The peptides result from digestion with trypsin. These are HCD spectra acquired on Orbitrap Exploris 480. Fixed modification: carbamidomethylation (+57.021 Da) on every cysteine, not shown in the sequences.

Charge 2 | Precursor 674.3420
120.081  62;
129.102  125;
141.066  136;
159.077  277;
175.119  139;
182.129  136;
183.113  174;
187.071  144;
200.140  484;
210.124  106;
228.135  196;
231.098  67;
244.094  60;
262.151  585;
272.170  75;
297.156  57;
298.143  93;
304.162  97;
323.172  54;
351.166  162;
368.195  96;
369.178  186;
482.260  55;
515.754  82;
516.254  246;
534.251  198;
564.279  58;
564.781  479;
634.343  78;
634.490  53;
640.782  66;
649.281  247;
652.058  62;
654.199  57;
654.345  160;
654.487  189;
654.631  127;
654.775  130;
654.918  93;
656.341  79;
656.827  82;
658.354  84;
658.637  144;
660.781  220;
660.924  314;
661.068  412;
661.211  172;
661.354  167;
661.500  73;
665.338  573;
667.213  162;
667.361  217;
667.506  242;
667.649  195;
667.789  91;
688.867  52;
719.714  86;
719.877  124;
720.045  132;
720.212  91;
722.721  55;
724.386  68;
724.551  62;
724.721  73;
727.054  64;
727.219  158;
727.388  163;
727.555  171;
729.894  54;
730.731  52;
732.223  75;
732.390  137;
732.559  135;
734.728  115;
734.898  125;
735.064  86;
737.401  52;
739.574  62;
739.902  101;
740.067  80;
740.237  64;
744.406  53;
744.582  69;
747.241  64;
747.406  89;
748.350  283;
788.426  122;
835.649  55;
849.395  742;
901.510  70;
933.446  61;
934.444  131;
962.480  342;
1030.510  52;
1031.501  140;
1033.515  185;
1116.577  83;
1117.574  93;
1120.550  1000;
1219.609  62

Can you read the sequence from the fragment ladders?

The precursor has m/z 674.3420 and charge 2+, which gives a neutral mass of 1346.669 Da.

The y series is read from the C-terminus and starts from water plus a proton (19.018):
y1 175.119: +156.101 = R
y2 304.162: +129.043 = E
y4 534.251: +230.089 = a gap consistent with E + T, or M + V
y5 649.281: +115.030 = D
y6 748.350: +99.069 = V
y7 849.395: +101.045 = T
y8 962.480: +113.085 = L/I
y9 1033.515: +71.035 = A
y10 1120.550: +87.035 = S
y11 1219.609: +99.059 = V
Last y ion to whole peptide (MH+): 128.07 = Q

What the steps support is QVSALTVD<gap 230.089>ER; they leave the rest open. L stands for leucine or isoleucine, which have the same mass.

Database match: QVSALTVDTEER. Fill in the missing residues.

The gap of 230.089 is TE, calculated 230.090.
Total: 1346.668 Da calculated, 1346.669 Da from the precursor.

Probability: 99%
Ions assigned: 175.12 [y1] | 200.14 [a2] | 210.12 [b2-H2O] | 228.14 [b2] | 297.16 [b3-H2O] | 298.14 [b3-NH3] | 304.16 [y2] | 368.20 [b4-H2O] | 369.18 [b4-NH3] | 482.26 [b5-NH3] | 534.25 [y4] | 649.28 [y5] | 665.34 [precursor-H2O^2] | 748.35 [y6] | 849.40 [y7] | 962.48 [y8] | 1033.52 [y9] | 1120.55 [y10] | 1219.61 [y11]